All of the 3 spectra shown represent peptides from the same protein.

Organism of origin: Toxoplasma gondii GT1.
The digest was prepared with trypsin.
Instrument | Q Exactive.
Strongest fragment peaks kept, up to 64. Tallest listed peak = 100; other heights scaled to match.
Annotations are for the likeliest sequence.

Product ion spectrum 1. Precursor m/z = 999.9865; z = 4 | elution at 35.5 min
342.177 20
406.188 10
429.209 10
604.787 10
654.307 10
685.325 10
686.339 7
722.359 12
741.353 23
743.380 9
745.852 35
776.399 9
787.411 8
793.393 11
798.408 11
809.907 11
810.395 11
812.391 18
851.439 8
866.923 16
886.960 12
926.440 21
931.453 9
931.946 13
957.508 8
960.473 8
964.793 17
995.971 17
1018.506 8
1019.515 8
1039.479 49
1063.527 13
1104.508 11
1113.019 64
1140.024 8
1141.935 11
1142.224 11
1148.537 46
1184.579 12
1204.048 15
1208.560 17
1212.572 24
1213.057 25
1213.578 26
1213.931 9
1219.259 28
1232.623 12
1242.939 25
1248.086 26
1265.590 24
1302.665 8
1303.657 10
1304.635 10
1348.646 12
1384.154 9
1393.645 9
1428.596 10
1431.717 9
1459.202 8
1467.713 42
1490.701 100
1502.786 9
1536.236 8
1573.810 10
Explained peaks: 741.353 (y7); 812.391 (y8); 926.440 (y9); 1208.560 (y12); 604.787 (y12++); 1265.590 (y13); 1393.645 (y15); 1490.701 (y16); 745.852 (y16++); 809.907 (y17++); 866.923 (y18++); 931.453 (y19++); 995.971 (y20++); 1039.479 (y21++); 1113.019 (y22++); 1148.537 (y23++); 1212.572 (y24++); 1248.086 (y25++); 1304.635 (y26++); 1467.713 (y30++); 1219.259 (y36+++); 1242.939 (y37+++); 342.177 (b4); 429.209 (b5); 685.325 (b7); 798.408 (b8); 1063.527 (b10); 1302.665 (b13); 1502.786 (b15); 1573.810 (b16); 787.411 (b16++); 851.439 (b17++); 886.960 (b18++); 1536.236 (b31++); 1104.508 (y22-NH3++); 1140.024 (y23-NH3++); 1204.048 (y24-NH3++); 1459.202 (y30-NH3++); 686.339 (b14-H2O++); 743.380 (b15-NH3++); 931.946 (y19++ M+1); 1303.657 (b13 M+1)
Possible identities: {"AAQASQQIQHPAASLAQAFSEENKPGAGPGQNASSSFSAR": "99%"}

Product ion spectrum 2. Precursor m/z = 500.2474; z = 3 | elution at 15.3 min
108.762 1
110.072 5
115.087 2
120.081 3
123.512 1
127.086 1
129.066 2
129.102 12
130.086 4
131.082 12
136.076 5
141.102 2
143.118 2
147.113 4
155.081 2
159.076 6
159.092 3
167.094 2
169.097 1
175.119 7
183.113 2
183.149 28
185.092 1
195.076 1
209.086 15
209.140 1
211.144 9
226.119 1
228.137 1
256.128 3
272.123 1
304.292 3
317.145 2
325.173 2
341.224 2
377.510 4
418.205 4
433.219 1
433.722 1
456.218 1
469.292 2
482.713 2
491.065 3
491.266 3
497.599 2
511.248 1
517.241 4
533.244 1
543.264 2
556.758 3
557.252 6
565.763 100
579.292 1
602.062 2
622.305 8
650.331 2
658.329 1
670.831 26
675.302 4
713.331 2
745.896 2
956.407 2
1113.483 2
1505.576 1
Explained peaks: 175.119 (y1); 418.205 (y4); 675.302 (y6); 517.241 (y9++); 565.763 (y10++); 622.305 (y11++); 670.831 (y12++); 159.076 (b2); 256.128 (b3); 1113.483 (y10-NH3); 556.758 (y10-H2O++); 557.252 (y10-NH3++); 131.082 (a2); 228.137 (a3); 141.102 (AP-CO internal); 169.097 (AP internal); 183.149 (PL-CO internal); 185.092 (PS internal); 211.144 (PL internal); 456.218 (PSRD internal)
Possible identities: {"SAPLPSRDQEGGER": "99%"}

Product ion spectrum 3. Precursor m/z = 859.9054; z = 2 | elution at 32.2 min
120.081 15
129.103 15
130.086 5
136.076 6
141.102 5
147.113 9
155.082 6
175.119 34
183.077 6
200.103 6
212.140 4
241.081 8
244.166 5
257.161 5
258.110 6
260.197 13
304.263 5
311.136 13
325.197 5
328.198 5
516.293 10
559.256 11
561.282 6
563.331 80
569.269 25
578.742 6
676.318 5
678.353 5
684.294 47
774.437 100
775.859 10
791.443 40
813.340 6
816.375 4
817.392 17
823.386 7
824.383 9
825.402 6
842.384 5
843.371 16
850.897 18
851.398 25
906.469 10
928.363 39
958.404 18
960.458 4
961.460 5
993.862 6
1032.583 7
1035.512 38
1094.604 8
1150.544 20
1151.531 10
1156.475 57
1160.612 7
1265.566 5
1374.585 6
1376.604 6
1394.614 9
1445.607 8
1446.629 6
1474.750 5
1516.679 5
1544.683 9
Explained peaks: 175.119 (y1); 563.331 (y5); 678.353 (y6); 791.443 (y7); 906.469 (y8); 1035.512 (y9); 1150.544 (y10); 1265.566 (y11); 1394.614 (y12); 775.859 (y13++); 824.383 (y14++); 325.197 (b3); 569.269 (b5); 684.294 (b6); 813.340 (b7); 928.363 (b8); 1156.475 (b10); 578.742 (b10++); 1374.585 (b12); 1445.607 (b13); 1544.683 (b14); 257.161 (y2-NH3); 328.198 (y3-NH3); 1376.604 (y12-H2O); 141.102 (a2); 850.897 (parent-H2O++); 851.398 (parent-NH3++); 120.081 (imm. F)
Possible identities: {"APREDDEDLDFAAVR": "99%"}

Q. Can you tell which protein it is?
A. Uncharacterized protein (TGGT1_315270, A0A125YNA2).

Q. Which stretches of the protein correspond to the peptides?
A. SAPLPSRDQEGGER (113-126), APREDDEDLDFAAVR (198-212), AAQASQQIQHPAASLAQAFSEENKPGAGPGQNASSSFSAR (413-452).

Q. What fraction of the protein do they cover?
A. Of 780 residues, they cover 69 (9%).